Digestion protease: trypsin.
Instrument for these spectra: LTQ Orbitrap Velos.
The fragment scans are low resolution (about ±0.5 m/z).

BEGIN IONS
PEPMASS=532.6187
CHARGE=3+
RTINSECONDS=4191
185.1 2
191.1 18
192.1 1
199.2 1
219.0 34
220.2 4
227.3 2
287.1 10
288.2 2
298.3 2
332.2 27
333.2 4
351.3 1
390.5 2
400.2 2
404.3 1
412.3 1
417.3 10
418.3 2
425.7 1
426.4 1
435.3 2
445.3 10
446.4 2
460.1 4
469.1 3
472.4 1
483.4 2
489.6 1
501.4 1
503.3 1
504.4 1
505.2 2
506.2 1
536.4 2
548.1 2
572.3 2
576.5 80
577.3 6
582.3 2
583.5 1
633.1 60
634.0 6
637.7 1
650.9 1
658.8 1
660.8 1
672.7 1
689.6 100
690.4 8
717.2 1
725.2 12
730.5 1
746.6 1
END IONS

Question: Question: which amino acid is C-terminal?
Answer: Arginine, i.e. R.

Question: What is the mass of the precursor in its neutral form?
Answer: 1594.834 Da, found by subtracting 1.00728 from the m/z and multiplying the difference by 3.

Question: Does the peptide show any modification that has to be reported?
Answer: The answer is no.

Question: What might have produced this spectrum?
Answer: FALLGEDGEKTFLR (prob. 0.99)

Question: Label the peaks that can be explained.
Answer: y12 2+ at 689.6, y10 2+ at 576.5, y11 2+ at 633.1, b2 at 219.0, b3 at 332.2, a2 at 191.1, y13 2+ at 725.2, b4 at 445.3, y12 3+ at 460.1, b4 isotope at 446.4

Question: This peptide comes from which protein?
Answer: C4a anaphylatoxin (JEQ12_010479, A0A835ZMV3), residues 502 to 515; number of other genes with the same peptide: 2.

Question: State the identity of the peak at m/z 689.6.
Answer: m/z 689.6, ion y12 2+, the last 12 residues (LLGEDGEKTFLR), charge 2+.

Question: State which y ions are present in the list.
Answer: y10, y11, y12 and y13.